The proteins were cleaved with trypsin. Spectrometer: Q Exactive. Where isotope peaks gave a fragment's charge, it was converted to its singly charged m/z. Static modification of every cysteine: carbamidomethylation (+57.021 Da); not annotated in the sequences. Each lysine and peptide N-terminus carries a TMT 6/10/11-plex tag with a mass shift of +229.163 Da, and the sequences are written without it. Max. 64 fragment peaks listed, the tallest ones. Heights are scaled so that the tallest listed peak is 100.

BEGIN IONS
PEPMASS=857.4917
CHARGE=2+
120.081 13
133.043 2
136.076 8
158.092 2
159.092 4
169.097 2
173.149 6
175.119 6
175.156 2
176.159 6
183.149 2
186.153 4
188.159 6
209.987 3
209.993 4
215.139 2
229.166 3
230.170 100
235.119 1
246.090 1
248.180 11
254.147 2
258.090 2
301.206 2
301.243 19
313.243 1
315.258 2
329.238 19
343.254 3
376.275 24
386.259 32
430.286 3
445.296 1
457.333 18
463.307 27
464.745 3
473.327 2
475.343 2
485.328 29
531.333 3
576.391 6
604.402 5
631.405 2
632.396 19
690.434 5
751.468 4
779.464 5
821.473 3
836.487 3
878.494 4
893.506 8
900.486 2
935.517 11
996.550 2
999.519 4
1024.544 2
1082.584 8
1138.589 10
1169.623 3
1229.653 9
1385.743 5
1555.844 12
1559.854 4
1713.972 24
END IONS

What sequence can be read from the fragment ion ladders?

Neutral precursor mass: 1712.969 Da, from m/z 857.4917 at charge 2+.

y ladder, starting at 19.018 for water plus a proton, read from the C-terminus:
y1 376.275: +357.257 = K(+229.16)
y2 463.307: +87.032 = S
y3 576.391: +113.084 = L/I
y4 690.434: +114.043 = N
y5 821.473: +131.039 = M
y6 878.494: +57.021 = G
y7 935.517: +57.023 = G
y8 1082.584: +147.067 = F
y9 1229.653: +147.069 = F
y 1385.743: +156.090 = tentatively R, or G + V, order unknown
Gap between the last y ion and the whole peptide (MH+): 328.23 = V with the terminal +229.16

Take a proton (1.007) as the start and read the b series from the N-terminus:
b1 329.238: +328.231 = V with the terminal +229.16
b2 386.259: +57.021 = G
b3 485.328: +99.069 = V
b4 632.396: +147.068 = F
b5 779.464: +147.068 = F
b6 836.487: +57.023 = G
b7 893.506: +57.019 = G
b8 1024.544: +131.038 = M
b9 1138.589: +114.045 = N
Delta (MH+ - H2O - last b): 557.38 = a stretch that the mass alone does not identify

We match the spectrum to VGVFFGGMNISK, calculated mass 1712.969 Da. Caveat: nothing in these steps tells L from I.

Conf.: confident, 99%
Annotated peaks: {"Imm-F": 120.08, "tag ion": 230.17, "internal-MN": 246.09, "a1+": 301.24, "b1+": 329.24, "y1+": 376.28, "b2+": 386.26, "y2-H2O+": 445.30, "a3+": 457.33, "y2+": 463.31, "b3+": 485.33, "y3+": 576.39, "a4+": 604.40, "b4+": 632.40, "y4+": 690.43, "a5+": 751.47, "b5+": 779.46, "y5+": 821.47, "b6+": 836.49, "y6+": 878.49, "b7+": 893.51, "y7+": 935.52, "a8+": 996.55, "b8+": 1024.54, "y8+": 1082.58, "b9+": 1138.59, "y9+": 1229.65, "y11+": 1385.74, "p+": 1713.97}